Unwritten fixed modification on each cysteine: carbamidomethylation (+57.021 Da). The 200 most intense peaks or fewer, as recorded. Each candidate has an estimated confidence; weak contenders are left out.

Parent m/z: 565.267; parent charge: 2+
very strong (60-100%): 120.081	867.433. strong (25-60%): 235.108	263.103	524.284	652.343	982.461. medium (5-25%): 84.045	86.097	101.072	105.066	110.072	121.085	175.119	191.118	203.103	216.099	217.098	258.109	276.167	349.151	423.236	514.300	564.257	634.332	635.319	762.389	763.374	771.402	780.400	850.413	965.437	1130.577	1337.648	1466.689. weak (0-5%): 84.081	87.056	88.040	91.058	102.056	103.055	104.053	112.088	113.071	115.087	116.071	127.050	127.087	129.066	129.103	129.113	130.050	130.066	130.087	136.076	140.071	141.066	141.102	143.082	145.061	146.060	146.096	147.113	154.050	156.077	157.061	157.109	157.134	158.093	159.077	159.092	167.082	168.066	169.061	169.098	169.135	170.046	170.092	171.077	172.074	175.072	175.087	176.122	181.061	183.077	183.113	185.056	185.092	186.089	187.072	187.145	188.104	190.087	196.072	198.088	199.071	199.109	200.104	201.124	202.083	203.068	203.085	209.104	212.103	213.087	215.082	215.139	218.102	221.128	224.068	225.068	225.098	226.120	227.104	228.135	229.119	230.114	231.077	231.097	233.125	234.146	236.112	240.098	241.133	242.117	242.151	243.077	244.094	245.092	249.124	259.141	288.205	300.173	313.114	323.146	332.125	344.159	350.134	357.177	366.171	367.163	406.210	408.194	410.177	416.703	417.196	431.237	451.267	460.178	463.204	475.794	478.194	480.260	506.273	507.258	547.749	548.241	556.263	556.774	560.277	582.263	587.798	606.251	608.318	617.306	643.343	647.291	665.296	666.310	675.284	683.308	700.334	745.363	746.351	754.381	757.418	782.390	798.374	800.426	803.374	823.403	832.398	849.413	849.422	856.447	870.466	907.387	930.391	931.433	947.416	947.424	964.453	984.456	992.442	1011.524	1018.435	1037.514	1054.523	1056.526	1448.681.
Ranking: {"FDSQQTFTR": "99%"}
Mods: none | Precursor neutral mass: 1128.519 Da | Residues whose order the peaks leave open: none
Interpreted peaks:
* 175.119 = y_1
* 276.167 = y_2
* 423.236 = y_3
* 524.284 = y_4
* 652.343 = y_5
* 780.400 = y_6
* 867.433 = y_7
* 982.461 = y_8
* 263.103 = b_2
* 350.134 = b_3
* 478.194 = b_4
* 606.251 = b_5
* 157.109 = y_1-H2O
* 158.093 = y_1-NH3
* 259.141 = y_2-NH3
* 406.210 = y_3-NH3
* 506.273 = y_4-H2O
* 507.258 = y_4-NH3
* 634.332 = y_5-H2O
* 635.319 = y_5-NH3
* 762.389 = y_6-H2O
* 763.374 = y_6-NH3
* 849.422 = y_7-H2O
* 850.413 = y_7-NH3
* 964.453 = y_8-H2O
* 965.437 = y_8-NH3
* 245.092 = b_2-H2O
* 332.125 = b_3-H2O
* 235.108 = a_2
* 556.263 = p-H2O++
* 175.072 = internal DS-CO
* 185.056 = internal DS-H2O
* 188.104 = internal SQ-CO
* 198.088 = internal SQ-H2O
* 203.068 = internal DS
* 212.103 = internal QT-H2O
* 216.099 = internal SQ
* 221.128 = internal TF-CO
* 230.114 = internal QT
* 249.124 = internal TF
* 344.159 = internal SQQ
* 84.045 = Q-NH3 immonium
* 88.040 = D immonium
* 101.072 = Q immonium
* 112.088 = R-NH3 immonium
* 120.081 = F immonium
* 129.113 = R immonium
* 121.085 = F immonium isotope
* 176.122 = y_1 isotope
* 236.112 = a_2 isotope

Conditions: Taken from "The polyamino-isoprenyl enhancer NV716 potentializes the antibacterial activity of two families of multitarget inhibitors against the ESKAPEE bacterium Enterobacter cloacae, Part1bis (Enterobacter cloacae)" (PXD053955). The sample was prepared from Enterobacter cloacae. The sample: strain: ATCC 23355; material: cell lysate; extract: streptavidin enrichment of click-labelled proteins. Proteins were proteolysed with trypsin. Tandem mass spectra were obtained on Q Exactive Plus. Where isotope peaks gave a fragment's charge, it was converted to its singly charged m/z.